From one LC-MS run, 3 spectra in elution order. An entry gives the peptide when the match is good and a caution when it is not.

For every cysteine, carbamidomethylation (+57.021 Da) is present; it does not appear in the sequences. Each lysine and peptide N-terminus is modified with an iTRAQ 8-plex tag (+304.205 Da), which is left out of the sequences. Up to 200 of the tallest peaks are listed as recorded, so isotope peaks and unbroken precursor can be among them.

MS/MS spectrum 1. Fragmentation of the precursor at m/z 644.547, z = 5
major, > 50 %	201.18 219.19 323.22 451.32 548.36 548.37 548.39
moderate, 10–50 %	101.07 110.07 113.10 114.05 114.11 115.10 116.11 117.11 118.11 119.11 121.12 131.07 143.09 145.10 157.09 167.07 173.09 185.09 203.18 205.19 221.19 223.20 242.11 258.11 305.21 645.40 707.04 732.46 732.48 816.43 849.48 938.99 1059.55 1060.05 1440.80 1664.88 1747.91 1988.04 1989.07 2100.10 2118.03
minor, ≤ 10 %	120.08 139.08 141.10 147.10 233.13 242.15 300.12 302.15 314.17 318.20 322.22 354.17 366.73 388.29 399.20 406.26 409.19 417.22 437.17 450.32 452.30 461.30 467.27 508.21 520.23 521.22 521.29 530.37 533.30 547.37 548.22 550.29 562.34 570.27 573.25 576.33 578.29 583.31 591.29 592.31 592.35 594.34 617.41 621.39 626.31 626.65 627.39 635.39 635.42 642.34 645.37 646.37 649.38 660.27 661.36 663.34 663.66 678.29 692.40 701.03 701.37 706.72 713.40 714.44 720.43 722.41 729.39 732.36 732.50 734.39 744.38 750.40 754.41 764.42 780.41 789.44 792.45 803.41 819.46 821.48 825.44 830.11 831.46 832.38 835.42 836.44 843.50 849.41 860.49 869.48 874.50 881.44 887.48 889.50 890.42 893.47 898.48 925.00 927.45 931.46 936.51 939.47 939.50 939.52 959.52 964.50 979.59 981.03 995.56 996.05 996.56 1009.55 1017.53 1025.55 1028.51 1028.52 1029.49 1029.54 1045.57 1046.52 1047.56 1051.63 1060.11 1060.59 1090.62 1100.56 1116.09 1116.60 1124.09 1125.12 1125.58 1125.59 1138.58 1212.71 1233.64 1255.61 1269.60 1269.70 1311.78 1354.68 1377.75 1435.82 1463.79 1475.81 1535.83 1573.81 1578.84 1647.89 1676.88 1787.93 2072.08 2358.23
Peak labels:
| m/z | ion |
|---|---|
| 451.32 | y1+ +K |
| 548.37 | y2+ +P |
| 323.22 | y3++ +P |
| 1090.62 | y7+ |
| 594.34 | y8++ +P |
| 692.40 | y10++ +VP |
| 1440.80 | y11+ +G |
| 995.56 | y16++ |
| 849.41 | b4+ |
| 113.10 | reporter ion |
| 114.11 | reporter ion |
| 115.10 | reporter ion |
| 116.11 | reporter ion |
| 117.11 | reporter ion |
| 118.11 | reporter ion |
| 119.11 | reporter ion |
| 121.12 | reporter ion |
Candidate peptides:
1) MSYYDHQQQPPVGVPPPQGYPPK, unlikely

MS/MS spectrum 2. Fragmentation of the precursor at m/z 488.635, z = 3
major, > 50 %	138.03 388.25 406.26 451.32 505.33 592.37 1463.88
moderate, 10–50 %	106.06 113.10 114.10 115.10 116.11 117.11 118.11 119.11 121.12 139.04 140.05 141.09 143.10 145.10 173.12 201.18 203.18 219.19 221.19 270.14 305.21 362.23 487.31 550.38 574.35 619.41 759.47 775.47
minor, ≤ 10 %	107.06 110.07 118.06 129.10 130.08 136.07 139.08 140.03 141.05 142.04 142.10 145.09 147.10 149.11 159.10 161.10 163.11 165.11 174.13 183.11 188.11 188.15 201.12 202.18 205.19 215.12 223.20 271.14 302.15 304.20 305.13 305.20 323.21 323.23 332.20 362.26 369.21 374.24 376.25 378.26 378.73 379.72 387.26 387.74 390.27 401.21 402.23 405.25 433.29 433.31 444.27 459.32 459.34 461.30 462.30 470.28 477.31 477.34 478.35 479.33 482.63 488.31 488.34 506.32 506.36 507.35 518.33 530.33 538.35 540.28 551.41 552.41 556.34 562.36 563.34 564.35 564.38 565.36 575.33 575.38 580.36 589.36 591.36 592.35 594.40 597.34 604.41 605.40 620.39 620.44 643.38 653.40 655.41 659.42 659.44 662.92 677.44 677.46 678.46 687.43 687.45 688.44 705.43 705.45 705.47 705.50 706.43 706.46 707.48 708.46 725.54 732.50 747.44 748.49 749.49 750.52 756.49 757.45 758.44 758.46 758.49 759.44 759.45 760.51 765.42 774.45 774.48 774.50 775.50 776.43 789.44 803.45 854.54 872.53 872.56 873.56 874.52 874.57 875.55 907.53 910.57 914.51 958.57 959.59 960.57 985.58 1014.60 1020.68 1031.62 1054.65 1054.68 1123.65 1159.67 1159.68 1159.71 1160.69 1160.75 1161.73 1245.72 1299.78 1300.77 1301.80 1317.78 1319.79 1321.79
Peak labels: none
Candidate peptides: no reliable match

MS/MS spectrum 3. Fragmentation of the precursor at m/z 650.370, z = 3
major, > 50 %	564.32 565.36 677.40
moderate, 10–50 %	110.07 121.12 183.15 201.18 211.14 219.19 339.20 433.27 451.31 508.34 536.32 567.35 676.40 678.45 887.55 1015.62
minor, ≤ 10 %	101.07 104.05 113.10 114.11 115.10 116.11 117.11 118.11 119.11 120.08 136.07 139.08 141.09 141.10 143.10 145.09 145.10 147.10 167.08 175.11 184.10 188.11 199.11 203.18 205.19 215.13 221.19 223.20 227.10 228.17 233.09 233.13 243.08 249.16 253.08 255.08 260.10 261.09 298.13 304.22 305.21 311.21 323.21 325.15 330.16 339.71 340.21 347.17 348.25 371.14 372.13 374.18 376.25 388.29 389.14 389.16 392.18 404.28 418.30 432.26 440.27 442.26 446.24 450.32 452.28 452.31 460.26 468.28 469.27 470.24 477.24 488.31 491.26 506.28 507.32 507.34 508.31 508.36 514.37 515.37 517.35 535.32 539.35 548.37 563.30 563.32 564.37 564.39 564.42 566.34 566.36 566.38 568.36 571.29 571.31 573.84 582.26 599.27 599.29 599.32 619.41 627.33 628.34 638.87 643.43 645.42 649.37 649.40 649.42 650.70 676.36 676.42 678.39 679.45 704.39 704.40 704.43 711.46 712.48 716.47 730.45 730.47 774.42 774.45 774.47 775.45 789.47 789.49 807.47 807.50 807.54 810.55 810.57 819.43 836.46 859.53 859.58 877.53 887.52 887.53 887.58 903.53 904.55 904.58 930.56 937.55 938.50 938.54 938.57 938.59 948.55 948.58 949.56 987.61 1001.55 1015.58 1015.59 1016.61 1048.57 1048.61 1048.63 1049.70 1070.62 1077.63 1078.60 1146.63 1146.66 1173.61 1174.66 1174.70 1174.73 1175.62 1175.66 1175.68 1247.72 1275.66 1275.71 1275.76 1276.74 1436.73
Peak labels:
| m/z | ion |
|---|---|
| 451.31 | y1+ +K |
| 508.34 | y2+ +G |
| 774.45 | y4+ +EH |
| 887.52 | y5+ +L |
| 1015.59 | y6+ +Q |
| 433.27 | b1+ +Q |
| 677.40 | b3+ +IM |
| 1175.62 | b7+ |
| 563.32 | y7-H2O++ |
| 628.34 | y8-NH3++ |
| 113.10 | reporter ion |
| 114.11 | reporter ion |
| 115.10 | reporter ion |
| 116.11 | reporter ion |
| 117.11 | reporter ion |
| 118.11 | reporter ion |
| 119.11 | reporter ion |
| 121.12 | reporter ion |
| 775.45 | y4+ M+1 |
Candidate peptides:
1) QIMEQQLEHGK, likely

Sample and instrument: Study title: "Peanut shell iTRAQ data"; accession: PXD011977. Species of origin: Arachis hypogaea. Recorded for this sample: run type: fraction series; material: shell; extract: high-pH reversed-phase peptide fraction; itraq channels: mixed treatment conditions. The protein sample was treated with trypsin for digestion. Which instrument? TripleTOF 5600.